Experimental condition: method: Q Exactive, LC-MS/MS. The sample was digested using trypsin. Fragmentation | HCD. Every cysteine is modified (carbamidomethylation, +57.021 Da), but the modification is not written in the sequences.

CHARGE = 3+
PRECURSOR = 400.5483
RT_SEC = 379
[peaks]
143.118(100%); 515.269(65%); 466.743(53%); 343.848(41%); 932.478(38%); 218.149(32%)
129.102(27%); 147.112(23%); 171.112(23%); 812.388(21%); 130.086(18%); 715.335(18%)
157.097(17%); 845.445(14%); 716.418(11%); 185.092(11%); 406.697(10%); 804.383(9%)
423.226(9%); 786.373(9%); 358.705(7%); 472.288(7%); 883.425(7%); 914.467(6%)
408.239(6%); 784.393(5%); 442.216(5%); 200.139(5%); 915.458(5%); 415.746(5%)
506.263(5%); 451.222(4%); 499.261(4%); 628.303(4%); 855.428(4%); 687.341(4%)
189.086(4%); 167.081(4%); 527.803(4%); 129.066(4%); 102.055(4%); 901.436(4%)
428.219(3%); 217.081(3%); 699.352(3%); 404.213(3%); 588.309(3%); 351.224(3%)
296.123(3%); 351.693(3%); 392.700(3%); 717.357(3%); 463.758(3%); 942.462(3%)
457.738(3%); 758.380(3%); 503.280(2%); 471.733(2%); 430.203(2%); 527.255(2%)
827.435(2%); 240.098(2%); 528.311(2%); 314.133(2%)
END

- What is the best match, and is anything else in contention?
  AVPSEGRVGEAK
Confidence: 0.90

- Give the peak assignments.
  147.112: y1 | 218.149: y2 | 404.213: y4 | 503.280: y5 | 358.705: y7(2+) | 845.445: y8 | 423.226: y8(2+) | 932.478: y9 | 466.743: y9(2+) | 515.269: y10(2+) | 343.848: y10(3+) | 171.112: b2 | 129.102: y1-H2O | 130.086: y1-NH3 | 200.139: y2-H2O | 827.435: y8-H2O | 914.467: y9-H2O | 915.458: y9-NH3 | 457.738: y9-H2O(2+) | 506.263: y10-H2O(2+) | 143.118: a2 | 157.097: internal-VG | 167.081: internal-PS-H2O | 185.092: internal-PS | 189.086: internal-SE-CO | 217.081: internal-SE | 296.123: internal-PSE-H2O | 314.133: internal-PSE | 430.203: internal-SEGR | 527.255: internal-PSEGR | 102.055: immonium E